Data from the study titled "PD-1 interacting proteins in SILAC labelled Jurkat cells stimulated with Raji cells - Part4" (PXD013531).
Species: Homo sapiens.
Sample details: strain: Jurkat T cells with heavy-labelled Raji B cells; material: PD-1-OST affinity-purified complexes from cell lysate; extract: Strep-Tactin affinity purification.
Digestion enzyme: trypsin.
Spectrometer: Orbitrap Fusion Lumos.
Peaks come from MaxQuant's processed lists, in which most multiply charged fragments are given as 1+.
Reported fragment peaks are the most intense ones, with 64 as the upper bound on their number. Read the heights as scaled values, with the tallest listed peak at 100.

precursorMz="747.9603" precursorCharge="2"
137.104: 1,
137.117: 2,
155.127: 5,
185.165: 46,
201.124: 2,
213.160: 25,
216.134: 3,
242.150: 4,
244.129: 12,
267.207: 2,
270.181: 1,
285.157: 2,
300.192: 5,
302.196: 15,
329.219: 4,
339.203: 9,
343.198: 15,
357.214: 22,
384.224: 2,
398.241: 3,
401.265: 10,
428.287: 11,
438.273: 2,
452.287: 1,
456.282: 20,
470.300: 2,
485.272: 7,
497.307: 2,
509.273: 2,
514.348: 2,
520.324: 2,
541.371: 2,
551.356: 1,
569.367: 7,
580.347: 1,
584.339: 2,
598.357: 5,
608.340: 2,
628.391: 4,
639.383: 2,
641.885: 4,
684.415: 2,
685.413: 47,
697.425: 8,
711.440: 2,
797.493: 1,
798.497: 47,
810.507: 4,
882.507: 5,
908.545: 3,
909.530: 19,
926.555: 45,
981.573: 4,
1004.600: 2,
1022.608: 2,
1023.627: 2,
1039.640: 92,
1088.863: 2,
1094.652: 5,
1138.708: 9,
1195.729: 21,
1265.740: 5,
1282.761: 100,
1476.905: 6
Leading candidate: VISGVLQLGNIVFK[+8.0142], 99%
Molecular formula: C64[13C]6H119N15[15N]2O18; Calculated monoisotopic mass: 1493.9061 Da; Protein: Myosin-9 (MYH9, P35579); Species: Homo sapiens; Observed mass: 1493.906 Da; Order taken from the database: V1-I2
Identified fragments:
* 155.127 = y1+
* 302.196 = y2+
* 401.265 = y3+
* 514.348 = y4+
* 628.391 = y5+
* 685.413 = y6+
* 798.497 = y7+
* 926.555 = y8+
* 1039.640 = y9+
* 520.324 = y9++
* 1138.708 = y10+
* 1195.729 = y11+
* 1282.761 = y12+
* 641.885 = y12++
* 213.160 = b2+
* 300.192 = b3+
* 357.214 = b4+
* 456.282 = b5+
* 569.367 = b6+
* 697.425 = b7+
* 810.507 = b8+
* 981.573 = b10+
* 1094.652 = b11+
* 137.117 = y1-H2O+
* 909.530 = y8-NH3+
* 1022.608 = y9-NH3+
* 1265.740 = y12-NH3+
* 339.203 = b4-H2O+
* 438.273 = b5-H2O+
* 551.356 = b6-H2O+
* 185.165 = a2+
* 329.219 = a4+
* 428.287 = a5+
* 541.371 = a6+
* 201.124 = IS internal
* 242.150 = LQ internal
* 244.129 = SGV internal
* 270.181 = GVL internal
* 285.157 = LGN internal
* 384.224 = GNIV internal
* 398.241 = GVLQ internal
* 1023.627 = y9-NH3+ isotope